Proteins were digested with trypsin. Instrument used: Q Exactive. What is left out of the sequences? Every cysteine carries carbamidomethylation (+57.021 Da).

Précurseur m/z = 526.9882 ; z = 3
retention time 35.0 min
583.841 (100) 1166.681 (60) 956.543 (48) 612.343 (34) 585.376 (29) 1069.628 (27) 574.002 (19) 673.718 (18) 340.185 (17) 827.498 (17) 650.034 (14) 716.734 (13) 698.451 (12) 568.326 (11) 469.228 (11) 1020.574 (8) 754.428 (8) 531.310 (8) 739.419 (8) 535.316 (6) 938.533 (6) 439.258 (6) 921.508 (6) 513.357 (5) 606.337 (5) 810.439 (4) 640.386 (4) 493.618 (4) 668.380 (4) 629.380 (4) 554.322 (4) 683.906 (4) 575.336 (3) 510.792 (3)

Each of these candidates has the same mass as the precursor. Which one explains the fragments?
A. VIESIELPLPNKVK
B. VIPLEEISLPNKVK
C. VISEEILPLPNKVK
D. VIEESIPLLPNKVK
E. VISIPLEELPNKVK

Option E: VISIPLEELPNKVK. Tally of matched b and y ions: 3 for A, 3 for B, 4 for C, 3 for D and 10 for E.

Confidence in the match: 99%
Matched peaks: int(PLE) 340.19; int(PLEE) 469.23; y(9)^2+ 535.32; y(10)-NH3^2+ 575.34; y(10)^2+ 583.84; y(5) 585.38; y(11)^2+ 640.39; y(12)^2+ 683.91; y(6) 698.45; y(7) 827.50; y(8)-H2O 938.53; y(8) 956.54; y(9) 1069.63; y(10) 1166.68